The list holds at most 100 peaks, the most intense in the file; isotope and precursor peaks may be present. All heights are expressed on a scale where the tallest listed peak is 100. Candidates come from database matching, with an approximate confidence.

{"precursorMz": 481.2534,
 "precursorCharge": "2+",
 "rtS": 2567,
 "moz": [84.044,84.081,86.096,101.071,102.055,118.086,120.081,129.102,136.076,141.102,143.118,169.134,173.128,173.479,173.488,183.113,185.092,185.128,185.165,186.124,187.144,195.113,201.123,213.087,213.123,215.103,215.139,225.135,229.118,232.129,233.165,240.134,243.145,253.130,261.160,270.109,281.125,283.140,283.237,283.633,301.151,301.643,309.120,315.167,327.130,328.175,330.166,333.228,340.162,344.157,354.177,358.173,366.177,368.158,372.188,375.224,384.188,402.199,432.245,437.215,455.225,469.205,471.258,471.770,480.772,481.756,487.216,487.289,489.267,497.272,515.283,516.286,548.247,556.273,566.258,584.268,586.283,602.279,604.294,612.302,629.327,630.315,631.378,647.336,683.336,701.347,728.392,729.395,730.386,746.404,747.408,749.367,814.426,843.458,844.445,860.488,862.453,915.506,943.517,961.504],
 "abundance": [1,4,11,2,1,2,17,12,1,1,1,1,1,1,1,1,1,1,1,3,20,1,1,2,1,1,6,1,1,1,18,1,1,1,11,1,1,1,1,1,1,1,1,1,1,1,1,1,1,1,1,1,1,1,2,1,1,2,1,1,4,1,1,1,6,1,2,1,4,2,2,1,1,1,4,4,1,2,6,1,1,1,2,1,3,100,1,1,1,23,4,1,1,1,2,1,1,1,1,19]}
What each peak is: y1 +V 118.086, y3 +KE 375.224, y4 +G 432.245, y5 +G 489.267, y6 +D 604.294, y7 +P 701.347, y8 +L 814.426, b2 +FL 261.160, y2-H2O 229.118, y5-H2O 471.258, y6-H2O 586.283, y7-H2O 683.336, b4-H2O 455.225, a2 233.165, p 961.504, int PD-CO 185.092, int GK 186.124, int PD 213.087, int GGK 243.145, int PDG 270.109, int GKE 315.167, int PDGG 327.130, int DGGK 358.173, int GGKE 372.188, int PDGGKE 584.268, Imm-E-H2O 84.044, Imm-K-NH3 84.081, Imm-L/I 86.096, Imm-E 102.055, Imm-F 120.081
Ranking:
1) FLPDGGKEV, 99%
Theoretical neutral mass: 960.4916 Da
Precursor mass error: +0.6 ppm
Intensity explained: 65%
Backbone bonds with an ion: 7 of 8
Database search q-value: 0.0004
Source protein: Ribonuclease 3 (DROSHA, Q9NRR4)
Measured neutral mass: 960.492 Da
Residues whose order the peaks leave open: K7-E8
Probably mixed in: TIDGKTINV [z=2] - b2 215.139, y2 232.129, b3 330.166, b5 515.283, y6 631.378, y7 746.404, b8 843.458

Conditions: Sample species: Homo sapiens. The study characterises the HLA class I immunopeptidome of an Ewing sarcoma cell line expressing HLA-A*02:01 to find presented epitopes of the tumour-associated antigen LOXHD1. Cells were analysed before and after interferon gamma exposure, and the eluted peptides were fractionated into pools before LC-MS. No protease digestion was performed before the peptides were measured. Acquisition was done on Orbitrap Fusion.